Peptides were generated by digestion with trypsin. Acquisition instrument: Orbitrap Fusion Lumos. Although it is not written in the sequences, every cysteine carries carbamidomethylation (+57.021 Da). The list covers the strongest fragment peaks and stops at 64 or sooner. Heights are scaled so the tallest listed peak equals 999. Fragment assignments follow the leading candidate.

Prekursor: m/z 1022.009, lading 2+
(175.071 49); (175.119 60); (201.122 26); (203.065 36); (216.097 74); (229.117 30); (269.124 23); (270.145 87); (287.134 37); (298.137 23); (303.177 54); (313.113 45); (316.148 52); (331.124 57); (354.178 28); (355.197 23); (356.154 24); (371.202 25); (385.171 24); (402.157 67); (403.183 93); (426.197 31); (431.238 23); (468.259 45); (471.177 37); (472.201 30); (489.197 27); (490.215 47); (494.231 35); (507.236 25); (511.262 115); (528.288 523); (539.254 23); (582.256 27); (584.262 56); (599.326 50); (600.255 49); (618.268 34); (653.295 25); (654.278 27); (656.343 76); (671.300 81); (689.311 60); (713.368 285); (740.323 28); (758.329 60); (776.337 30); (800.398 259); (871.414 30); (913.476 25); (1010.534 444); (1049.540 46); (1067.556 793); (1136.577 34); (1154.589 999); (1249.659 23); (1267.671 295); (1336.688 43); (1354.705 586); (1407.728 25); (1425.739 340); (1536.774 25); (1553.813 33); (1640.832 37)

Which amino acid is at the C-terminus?
Arginine, symbol R.

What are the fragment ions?
175.119 [y1], 303.177 [y3], 431.238 [y5], 528.288 [y6], 599.326 [y7], 656.343 [y8], 713.368 [y9], 800.398 [y10], 913.476 [y11], 1010.534 [y12], 1067.556 [y13], 1154.589 [y14], 1267.671 [y15], 1354.705 [y16], 1425.739 [y17], 1553.813 [y18], 1640.832 [y19], 175.071 [b2], 403.183 [b4], 490.215 [b5], 618.268 [b6], 689.311 [b7], 776.337 [b8], 511.262 [y6-NH3], 1049.540 [y13-H2O], 1136.577 [y14-H2O], 1249.659 [y15-H2O], 1336.688 [y16-H2O], 1407.728 [y17-H2O], 1536.774 [y18-NH3], 270.145 [b3-H2O], 385.171 [b4-H2O], 472.201 [b5-H2O], 600.255 [b6-H2O], 671.300 [b7-H2O], 758.329 [b8-H2O], 871.414 [b9-H2O], 201.122 [int. SI], 203.065 [int. DS], 216.097 [int. SQ], 229.117 [int. ID], 269.124 [int. SQA-H2O], 287.134 [int. SQA], 298.137 [int. SID-H2O], 313.113 [int. DSQ-H2O], 316.148 [int. SID], 331.124 [int. DSQ], 354.178 [int. PGAGA], 355.197 [int. LSGP]

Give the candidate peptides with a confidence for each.
SSIDSQASLSGPLSGGAPGAGAR
Probability correct: 0.99
Next best: none in contention

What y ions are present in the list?
y1, y3, y5, y6, y7, y8, y9, y10, y11, y12, y13, y14, y15, y16, y17, y18 and y19.